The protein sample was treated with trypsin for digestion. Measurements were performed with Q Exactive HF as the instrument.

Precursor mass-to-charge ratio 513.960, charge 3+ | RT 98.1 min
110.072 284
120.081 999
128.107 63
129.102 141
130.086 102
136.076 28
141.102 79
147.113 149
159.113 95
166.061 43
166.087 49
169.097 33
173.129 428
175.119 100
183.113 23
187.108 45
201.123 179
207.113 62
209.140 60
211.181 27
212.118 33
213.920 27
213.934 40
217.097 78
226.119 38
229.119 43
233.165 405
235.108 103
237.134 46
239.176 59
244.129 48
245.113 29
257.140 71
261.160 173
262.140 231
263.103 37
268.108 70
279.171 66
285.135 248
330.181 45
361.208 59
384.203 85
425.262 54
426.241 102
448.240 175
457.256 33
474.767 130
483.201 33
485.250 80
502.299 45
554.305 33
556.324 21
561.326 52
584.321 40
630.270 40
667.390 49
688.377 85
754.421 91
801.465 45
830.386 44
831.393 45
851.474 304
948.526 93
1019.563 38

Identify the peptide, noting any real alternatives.
FIFLAPPSLEHLR
Confidence: 99%
Lower-ranked matches: none close

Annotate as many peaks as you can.
mz,ion
175.12,y1+
425.26,y3+
554.31,y4+
667.39,y5+
754.42,y6+
851.47,y7+
426.24,y7++
948.53,y8+
474.77,y8++
1019.56,y9+
261.16,b2+
233.17,a2+
141.10,internal AP-CO
169.10,internal AP
173.13,internal SL-CO
183.11,internal SL-H2O
201.12,internal SL
110.07,imm(H)
120.08,imm(F)

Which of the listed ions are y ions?
y1, y3, y4, y5, y6, y7, y8 and y9.

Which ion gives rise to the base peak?
The m/z 120.081 peak is imm(F), meaning the immonium ion of phenylalanine.